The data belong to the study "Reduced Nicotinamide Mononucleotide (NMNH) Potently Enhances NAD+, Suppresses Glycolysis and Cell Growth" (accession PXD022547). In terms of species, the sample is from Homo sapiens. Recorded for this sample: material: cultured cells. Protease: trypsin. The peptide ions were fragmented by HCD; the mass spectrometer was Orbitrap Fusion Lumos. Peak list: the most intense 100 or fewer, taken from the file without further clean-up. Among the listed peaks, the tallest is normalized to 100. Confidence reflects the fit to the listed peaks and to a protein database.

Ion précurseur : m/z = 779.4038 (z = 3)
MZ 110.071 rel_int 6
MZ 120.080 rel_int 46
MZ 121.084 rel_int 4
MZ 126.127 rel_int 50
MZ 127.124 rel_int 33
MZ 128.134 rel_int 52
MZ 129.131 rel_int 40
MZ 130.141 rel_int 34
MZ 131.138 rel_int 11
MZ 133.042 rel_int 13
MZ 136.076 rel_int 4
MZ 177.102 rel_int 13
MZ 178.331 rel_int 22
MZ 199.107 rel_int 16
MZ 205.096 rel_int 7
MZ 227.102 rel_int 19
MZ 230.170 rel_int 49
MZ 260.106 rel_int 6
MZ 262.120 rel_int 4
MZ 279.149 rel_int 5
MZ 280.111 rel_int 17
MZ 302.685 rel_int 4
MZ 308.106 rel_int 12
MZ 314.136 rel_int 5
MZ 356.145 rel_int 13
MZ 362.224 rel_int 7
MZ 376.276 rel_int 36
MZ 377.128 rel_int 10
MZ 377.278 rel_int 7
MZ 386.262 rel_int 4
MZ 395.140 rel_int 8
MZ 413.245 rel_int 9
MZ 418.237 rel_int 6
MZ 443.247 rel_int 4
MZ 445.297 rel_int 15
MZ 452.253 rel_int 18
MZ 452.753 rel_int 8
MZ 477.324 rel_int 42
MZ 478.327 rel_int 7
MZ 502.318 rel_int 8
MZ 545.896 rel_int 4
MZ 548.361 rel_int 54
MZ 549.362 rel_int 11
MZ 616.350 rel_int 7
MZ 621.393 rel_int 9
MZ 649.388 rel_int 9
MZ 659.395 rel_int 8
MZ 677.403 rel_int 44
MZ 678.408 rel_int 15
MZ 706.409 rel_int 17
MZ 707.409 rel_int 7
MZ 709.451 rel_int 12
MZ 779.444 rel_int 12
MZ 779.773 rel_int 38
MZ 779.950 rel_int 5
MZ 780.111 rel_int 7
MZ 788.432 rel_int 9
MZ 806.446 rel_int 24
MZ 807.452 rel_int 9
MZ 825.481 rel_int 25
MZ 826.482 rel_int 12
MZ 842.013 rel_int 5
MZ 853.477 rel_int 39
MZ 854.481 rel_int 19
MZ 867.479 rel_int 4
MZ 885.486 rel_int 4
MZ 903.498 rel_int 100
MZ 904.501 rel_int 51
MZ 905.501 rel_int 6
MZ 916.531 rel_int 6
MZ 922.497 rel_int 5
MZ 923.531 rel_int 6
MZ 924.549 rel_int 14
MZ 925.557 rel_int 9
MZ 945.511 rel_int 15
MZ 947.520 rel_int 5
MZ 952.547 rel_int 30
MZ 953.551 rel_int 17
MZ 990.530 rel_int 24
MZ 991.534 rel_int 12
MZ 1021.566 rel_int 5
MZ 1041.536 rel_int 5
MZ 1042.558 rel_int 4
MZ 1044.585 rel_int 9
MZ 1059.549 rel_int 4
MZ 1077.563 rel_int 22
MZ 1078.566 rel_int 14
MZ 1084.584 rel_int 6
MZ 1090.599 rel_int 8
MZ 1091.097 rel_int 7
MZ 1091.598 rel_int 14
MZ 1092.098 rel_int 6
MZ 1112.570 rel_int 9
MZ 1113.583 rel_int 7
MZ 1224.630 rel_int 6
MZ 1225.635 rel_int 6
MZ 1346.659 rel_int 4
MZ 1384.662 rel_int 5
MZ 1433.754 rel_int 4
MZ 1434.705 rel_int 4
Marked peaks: 903.50 is y6; 548.36 is y3; 128.13 is tag reporter; 904.50 is y6 13C; 126.13 is tag reporter; 230.17 is cleaved tag; 120.08 is Imm-F; 677.40 is y4; 477.32 is y2; 129.13 is tag reporter; 853.48 is b6; 376.28 is y1; 130.14 is tag reporter; 127.12 is tag reporter; 952.55 is b7; 825.48 is a6; 990.53 is y7; 806.45 is y5; 1077.56 is y8; 854.48 is b6 13C; 227.10 is int(PE); 452.25 is y6²⁺; 706.41 is b5; 953.55 is b7 13C; 280.11 is int(C(cam)F-CO); 199.11 is int(PE-CO); 678.41 is y4 13C; 445.30 is b2; 1078.57 is y8 13C; 924.55 is a7; 356.15 is int(PEE); 133.04 is Imm-C(cam); 177.10 is int(GF-CO); 991.53 is y7 13C; 826.48 is a6 13C; 308.11 is int(C(cam)F); 131.14 is tag reporter; 549.36 is y3 13C; 377.13 is int(C(cam)FS-H2O); 807.45 is y5 13C; 1112.57 is b8; 925.56 is a7 13C; 649.39 is b4; 621.39 is a4; 788.43 is y5-H2O; 659.40 is y4-H2O; 502.32 is b3; 395.14 is int(C(cam)FS); 452.75 is y6²⁺ 13C; 205.10 is int(GF); 1113.58 is b8 13C; 377.28 is y1 13C; 707.41 is b5 13C; 478.33 is y2 13C; 905.50 is y6 13C2; 1084.58 is a8; 1224.63 is y9; 418.24 is b6-H2O²⁺; 260.11 is int(VC(cam)); 1225.64 is y9 13C; 1384.66 is y10; 314.14 is int(SPE); 1059.55 is y8-H2O; 121.08 is Imm-F 13C; 885.49 is y6-H2O; 262.12 is int(GFG); 443.25 is y6-H2O²⁺
Proposed peptides: {"SK(tmt)GFGFVC(cam)FSSPEEATK(tmt)": "99%"}
Chemical formula: C100[13C]8H164N22[15N]2O31S | Calculated monoisotopic mass: 2335.1924 Da | Backbone bonds with an ion: 15 of 16 | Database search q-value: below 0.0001 | Measured neutral mass: 2335.190 Da | Residues whose order the peaks leave open: S1-K2